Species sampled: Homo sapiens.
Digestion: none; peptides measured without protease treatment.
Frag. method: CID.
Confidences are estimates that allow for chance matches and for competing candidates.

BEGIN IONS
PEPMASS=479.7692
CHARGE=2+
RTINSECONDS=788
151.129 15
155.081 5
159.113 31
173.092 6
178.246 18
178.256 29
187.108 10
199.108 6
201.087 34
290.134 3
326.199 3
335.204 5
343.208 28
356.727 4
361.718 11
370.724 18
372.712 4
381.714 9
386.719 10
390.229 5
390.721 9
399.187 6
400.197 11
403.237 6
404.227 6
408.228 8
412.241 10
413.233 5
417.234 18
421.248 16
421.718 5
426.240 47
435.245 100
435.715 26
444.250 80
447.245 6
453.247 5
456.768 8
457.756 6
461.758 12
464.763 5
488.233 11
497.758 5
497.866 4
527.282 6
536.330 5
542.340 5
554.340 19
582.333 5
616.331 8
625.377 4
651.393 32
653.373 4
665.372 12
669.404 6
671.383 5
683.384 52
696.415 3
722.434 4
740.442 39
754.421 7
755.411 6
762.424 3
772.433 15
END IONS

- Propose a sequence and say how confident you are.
  SVRKPTAEA
Match confidence: 0.99

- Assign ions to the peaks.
  290.134 -> y3, 488.233 -> y5, 616.331 -> y6, 772.433 -> y7, 386.719 -> y7²⁺, 187.108 -> b2, 343.208 -> b3, 669.404 -> b6, 335.204 -> b6²⁺, 740.442 -> b7, 370.724 -> b7²⁺, 435.245 -> b8²⁺, 201.087 -> y2-H2O, 754.421 -> y7-H2O, 755.411 -> y7-NH3, 651.393 -> b6-H2O, 326.199 -> b6-H2O²⁺, 722.434 -> b7-H2O, 361.718 -> b7-H2O²⁺, 426.240 -> b8-H2O²⁺, 159.113 -> a2, 155.081 -> TA-H2O internal, 173.092 -> TA internal, 199.108 -> PT internal, 399.187 -> PTAE internal

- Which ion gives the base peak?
  The ion at m/z 435.245 is b8²⁺, corresponding to the first 8 residues (SVRKPTAE), charge 2+.

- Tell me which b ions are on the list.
  b2, b3, b6, b7 and b8.

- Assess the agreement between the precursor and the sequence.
  Calculated m/z: 479.7694; error: -0.5 ppm.